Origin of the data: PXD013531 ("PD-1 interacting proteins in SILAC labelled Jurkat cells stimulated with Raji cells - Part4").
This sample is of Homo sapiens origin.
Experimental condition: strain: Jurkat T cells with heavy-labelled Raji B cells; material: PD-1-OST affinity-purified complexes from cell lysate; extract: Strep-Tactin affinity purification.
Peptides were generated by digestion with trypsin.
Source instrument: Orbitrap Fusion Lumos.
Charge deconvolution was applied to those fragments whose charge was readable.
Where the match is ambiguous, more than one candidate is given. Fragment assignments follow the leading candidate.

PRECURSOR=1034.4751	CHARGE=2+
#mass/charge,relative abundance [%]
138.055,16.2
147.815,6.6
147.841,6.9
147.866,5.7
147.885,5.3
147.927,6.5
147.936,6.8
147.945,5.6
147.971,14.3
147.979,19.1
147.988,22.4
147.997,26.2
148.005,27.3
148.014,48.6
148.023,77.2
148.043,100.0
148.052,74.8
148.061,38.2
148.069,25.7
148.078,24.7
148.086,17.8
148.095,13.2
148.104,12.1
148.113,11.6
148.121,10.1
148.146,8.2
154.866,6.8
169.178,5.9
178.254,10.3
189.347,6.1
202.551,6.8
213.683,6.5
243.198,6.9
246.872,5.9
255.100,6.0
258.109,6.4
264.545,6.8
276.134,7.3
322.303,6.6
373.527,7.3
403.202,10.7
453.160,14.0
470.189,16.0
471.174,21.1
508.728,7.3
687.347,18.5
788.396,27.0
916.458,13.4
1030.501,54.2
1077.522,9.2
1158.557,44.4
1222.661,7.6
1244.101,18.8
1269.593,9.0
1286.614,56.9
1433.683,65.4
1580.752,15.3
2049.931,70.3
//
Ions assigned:
  403.202 y3 +MSR[+10.0083]
  687.347 y6 +GNI
  788.396 y7 +T
  916.458 y8 +Q
  1030.501 y9 +N
  1158.557 y10 +Q
  1286.614 y11 +Q
  1433.683 y12 +F
  1580.752 y13 +F
  258.109 b2 +QE
  1269.593 y11-NH3
  470.189 b4-H2O
  471.174 b4-NH3
Best hit: QETEFFQQNQTGNIMSR[+10.0083]
P(correct): 99%
Competing matches: none
Mods: a heavy SILAC label on R17
Elemental formula: C80[13C]6H132N22[15N]4O31S
Calculated mass: 2066.9355 Da
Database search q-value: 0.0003
Protein match: Antigen peptide transporter 1 (TAP1, Q03518)
Taxon: Homo sapiens
Precursor neutral mass: 2066.936 Da